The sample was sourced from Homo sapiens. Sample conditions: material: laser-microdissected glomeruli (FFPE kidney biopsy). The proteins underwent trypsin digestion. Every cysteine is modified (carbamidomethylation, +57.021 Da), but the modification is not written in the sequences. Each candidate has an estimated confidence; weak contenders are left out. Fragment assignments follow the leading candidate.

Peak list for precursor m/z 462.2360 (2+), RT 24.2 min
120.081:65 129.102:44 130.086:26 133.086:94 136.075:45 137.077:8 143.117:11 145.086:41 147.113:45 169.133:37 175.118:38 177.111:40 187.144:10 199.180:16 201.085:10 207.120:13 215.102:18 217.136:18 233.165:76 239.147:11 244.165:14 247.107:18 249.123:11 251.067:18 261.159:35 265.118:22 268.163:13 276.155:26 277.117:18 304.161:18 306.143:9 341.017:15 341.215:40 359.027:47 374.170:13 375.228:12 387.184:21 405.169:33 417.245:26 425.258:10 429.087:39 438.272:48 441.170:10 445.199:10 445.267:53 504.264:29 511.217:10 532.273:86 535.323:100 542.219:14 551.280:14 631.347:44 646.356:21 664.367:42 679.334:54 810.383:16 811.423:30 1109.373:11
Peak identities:
120.081  F immonium
175.118  y1
233.165  a2
261.159  b2
304.161  y2
417.245  y3
532.273  y4
810.383  y6
Putative peptide: LFMDIER (confidence 0.95)
Modifications: none
Calculated monoisotopic mass: 922.4582 Da
Share of listed intensity explained: 21%
Taxon: Homo sapiens
Neutral mass: 922.457 Da
Order taken from the database: none
Likely co-fragmented peptide: IFEPPPPK, 2+, precursor 462.76. Ions: y1 147.113, y2 244.165, y3 341.215, y4 438.272, y5 535.323, y6 664.367